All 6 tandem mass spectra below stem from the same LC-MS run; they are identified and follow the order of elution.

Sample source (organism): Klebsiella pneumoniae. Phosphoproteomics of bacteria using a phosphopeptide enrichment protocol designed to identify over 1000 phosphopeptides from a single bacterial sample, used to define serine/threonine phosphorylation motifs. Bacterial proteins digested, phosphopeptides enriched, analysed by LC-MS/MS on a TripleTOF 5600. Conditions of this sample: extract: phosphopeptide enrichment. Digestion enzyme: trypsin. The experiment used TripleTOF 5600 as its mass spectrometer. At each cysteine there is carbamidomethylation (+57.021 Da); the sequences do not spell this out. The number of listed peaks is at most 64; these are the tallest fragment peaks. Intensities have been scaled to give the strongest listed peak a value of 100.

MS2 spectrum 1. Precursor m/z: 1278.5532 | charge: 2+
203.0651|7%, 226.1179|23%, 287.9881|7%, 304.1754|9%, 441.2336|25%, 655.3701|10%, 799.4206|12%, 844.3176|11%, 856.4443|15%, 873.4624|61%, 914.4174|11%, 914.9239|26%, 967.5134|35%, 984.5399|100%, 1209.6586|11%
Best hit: RFHTLSGGKPQMEGADDYTESDD
Confidence: fairly confident
Other possibilities: none in contention
Mods: none; Precursor mass error: +1.9 ppm; Share of listed intensity explained: 71%; Bonds covered: 8 of 22; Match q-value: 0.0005; Taxon: Klebsiella pneumoniae; Residues the ladder does not order: R1-F2, T4-L5, S6-G7, P10-Q11, M12-D17, Y18-D23
Peak annotations:
203.0651: internal-SD
226.1179: internal-PQ
304.1754: b2
441.2336: b3
655.3701: b5
799.4206: b7
856.4443: b8
914.4174: b17++
967.5134: b9-NH3
984.5399: b9
1209.6586: b11

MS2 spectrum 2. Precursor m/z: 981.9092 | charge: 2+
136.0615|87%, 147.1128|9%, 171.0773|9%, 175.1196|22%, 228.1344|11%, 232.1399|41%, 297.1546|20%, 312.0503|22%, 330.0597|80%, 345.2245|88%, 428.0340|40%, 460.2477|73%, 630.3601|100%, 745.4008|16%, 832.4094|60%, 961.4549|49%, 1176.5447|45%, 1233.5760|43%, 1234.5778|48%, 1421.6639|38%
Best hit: LNS[Phospho]M[Oxidation]STGSQESDGIDLGR
Confidence: fairly confident
Other possibilities: none in contention
Mods: phosphorylation on S3 and oxidation on M4; Precursor mass error: +0.0 ppm; Share of listed intensity explained: 71%; Bonds covered: 11 of 17; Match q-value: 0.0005; Residues the ladder does not order: L1-N2, S3-M4, S5-T6, S8-Q9, S11-D12, G13-I14
Peak annotations:
175.1196: y1
228.1344: b2
232.1399: y2
297.1546: b3-H3PO4
345.2245: y3
460.2477: y4
630.3601: y6
832.4094: y8
961.4549: y9
1176.5447: y11
1233.5760: y12
1234.5778: y12 isotope
1421.6639: y14

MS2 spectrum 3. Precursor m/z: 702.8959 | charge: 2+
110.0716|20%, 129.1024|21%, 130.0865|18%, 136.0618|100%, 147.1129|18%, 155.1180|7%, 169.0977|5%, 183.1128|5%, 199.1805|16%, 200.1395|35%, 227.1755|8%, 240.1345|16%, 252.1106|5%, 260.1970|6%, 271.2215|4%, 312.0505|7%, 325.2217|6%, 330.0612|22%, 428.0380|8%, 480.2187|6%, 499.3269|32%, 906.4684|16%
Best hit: LLAEHNLDPAAIK
Confidence: fairly confident
Other possibilities: none in contention
Mods: none; Precursor mass error: -0.0 ppm; Share of listed intensity explained: 46%; Bonds covered: 4 of 12; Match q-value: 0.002; Residues the ladder does not order: A3-D8, P9-A11
Peak annotations:
110.0716: immonium H
129.1024: y1-H2O
130.0865: y1-NH3
147.1129: y1
199.1805: a2
227.1755: b2
240.1345: internal-PAA
260.1970: y2
480.2187: internal-HNLD
499.3269: y5
906.4684: b8

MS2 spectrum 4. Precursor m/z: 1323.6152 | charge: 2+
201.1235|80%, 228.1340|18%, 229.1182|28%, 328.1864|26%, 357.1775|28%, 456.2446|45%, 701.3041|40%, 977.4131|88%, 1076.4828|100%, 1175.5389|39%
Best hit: DIVAGIASEEEDEIVVFEGCEHAK
Confidence: fairly confident
Other possibilities: none in contention
Mods: only the fixed ones; Precursor mass error: -0.3 ppm; Share of listed intensity explained: 87%; Bonds covered: 6 of 23; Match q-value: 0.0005; Taxon: Klebsiella pneumoniae; Residues the ladder does not order: D1-I2, A4-G5, I6-V15, F17-E18, G19-K24
Peak annotations:
201.1235: a2
228.1340: internal-VAG
229.1182: b2
328.1864: b3
456.2446: b5
701.3041: y6
977.4131: y8
1076.4828: y9

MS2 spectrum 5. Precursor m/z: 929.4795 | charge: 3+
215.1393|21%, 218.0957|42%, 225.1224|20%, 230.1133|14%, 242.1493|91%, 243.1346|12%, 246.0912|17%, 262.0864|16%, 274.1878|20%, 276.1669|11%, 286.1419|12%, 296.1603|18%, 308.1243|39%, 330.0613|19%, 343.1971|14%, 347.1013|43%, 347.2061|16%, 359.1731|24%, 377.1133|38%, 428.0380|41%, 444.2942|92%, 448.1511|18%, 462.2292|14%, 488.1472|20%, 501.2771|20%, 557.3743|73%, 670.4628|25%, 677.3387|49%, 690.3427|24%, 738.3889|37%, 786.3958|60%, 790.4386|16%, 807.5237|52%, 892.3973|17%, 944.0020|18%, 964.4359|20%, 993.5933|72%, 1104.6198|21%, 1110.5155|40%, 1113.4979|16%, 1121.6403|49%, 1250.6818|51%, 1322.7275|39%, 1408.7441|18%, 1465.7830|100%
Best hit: LQTCDAVLSGYLGSAEQGEHILGIVR
Confidence: fairly confident
Other possibilities: none in contention
Mods: only the fixed ones; Precursor mass error: +3.5 ppm; Share of listed intensity explained: 59%; Bonds covered: 12 of 25; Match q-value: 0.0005; Residues the ladder does not order: L1-Q2, C4-L12, S14-A15, G18-E19, G23-I24, V25-R26
Peak annotations:
225.1224: b2-NH3
230.1133: internal-QT
242.1493: b2
262.0864: internal-TC
274.1878: y2
286.1419: internal-DAV
308.1243: internal-SGY
343.1971: b3
347.1013: internal-CDA
377.1133: internal-TCD
444.2942: y4
448.1511: internal-TCDA
557.3743: y5
670.4628: y6
807.5237: y7
993.5933: y9
1104.6198: y10-NH3
1121.6403: y10
1250.6818: y11
1408.7441: y13
1465.7830: y14
Apparently also in the isolation window: ELAAFSQFASDLDDATR/2 at m/z 928.94, with b2 243.1346, y2 276.1669, y3 347.2061, y4 462.2292, y6 690.3427, y8 892.3973

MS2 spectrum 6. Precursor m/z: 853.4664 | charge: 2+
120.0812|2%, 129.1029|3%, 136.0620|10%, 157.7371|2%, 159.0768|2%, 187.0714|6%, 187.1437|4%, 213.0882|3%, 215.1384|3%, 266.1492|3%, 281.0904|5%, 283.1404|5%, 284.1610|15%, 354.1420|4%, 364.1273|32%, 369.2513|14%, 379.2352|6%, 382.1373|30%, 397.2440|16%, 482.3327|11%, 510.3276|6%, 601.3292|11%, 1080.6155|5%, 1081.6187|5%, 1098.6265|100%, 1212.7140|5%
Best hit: S[Phospho]LTLIPGQLSLSQLR
Confidence: fairly confident
Other possibilities: none in contention
Mods: phosphorylation on S1; Precursor mass error: +0.4 ppm; Share of listed intensity explained: 75%; Bonds covered: 3 of 14; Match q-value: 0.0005; Taxon: Klebsiella pneumoniae; Residues the ladder does not order: S1-L2, P6-R15
Peak annotations:
187.1437: internal-LT-CO
215.1384: internal-LT
281.0904: b2
283.1404: internal-PGQ
284.1610: b3-H3PO4
354.1420: a3
364.1273: b3-H2O
382.1373: b3
397.2440: b4-H3PO4
510.3276: b5-H3PO4
1080.6155: y10-H2O
1081.6187: y10-NH3
1098.6265: y10